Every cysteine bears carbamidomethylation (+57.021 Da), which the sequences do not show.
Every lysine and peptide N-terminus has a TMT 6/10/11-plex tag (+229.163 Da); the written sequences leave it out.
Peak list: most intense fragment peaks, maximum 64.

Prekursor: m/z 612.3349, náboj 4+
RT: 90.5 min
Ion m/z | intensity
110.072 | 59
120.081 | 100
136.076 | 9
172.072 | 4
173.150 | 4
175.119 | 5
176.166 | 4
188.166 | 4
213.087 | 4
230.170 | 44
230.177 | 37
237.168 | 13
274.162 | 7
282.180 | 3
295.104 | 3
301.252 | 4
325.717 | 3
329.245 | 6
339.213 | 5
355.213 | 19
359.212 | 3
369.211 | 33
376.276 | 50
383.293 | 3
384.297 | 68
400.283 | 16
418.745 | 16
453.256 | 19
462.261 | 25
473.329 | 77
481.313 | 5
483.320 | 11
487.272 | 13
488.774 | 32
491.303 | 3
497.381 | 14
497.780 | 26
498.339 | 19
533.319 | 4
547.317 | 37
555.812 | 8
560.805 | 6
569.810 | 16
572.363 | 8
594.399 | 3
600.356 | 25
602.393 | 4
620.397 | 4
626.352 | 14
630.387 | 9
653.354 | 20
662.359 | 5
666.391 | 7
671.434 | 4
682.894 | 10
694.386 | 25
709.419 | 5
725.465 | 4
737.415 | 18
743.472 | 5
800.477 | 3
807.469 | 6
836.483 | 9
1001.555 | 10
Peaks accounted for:
ion	m/z
immonium H	110.072
immonium F	120.081
int(NG)	172.072
cleaved tag	230.170
y2^2	237.168
b1	359.212
b4^2	369.211
y1	376.276
b5^2	418.745
y6^2	453.256
b6^2	462.261
y2	473.329
b2	487.272
y7^2	488.774
b7^2	497.780
b8^2	547.317
a3	572.363
b3	600.356
y3	620.397
b10-H2O^2	653.354
b10^2	662.359
a4	709.419
b4	737.415
b5	836.483
Likeliest peptide: EQLHVSAVETFANGNFPK
Assignment confidence: secure, 99%
Alternatives: none found
Modified residues: only the fixed ones | Calculated mass: 2445.3058 Da | Precursor error: +1.9 ppm | Bond coverage: 14 of 17 | Protein's organism: Homo sapiens | Measured neutral mass: 2445.310 Da

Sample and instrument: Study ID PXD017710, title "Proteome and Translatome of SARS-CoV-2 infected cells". This sample is of Homo sapiens origin. Experimental condition: run type: fraction series; material: cells; fraction: 7. For digestion, trypsin was used. Instrument: Q Exactive HF (fragmentation by HCD).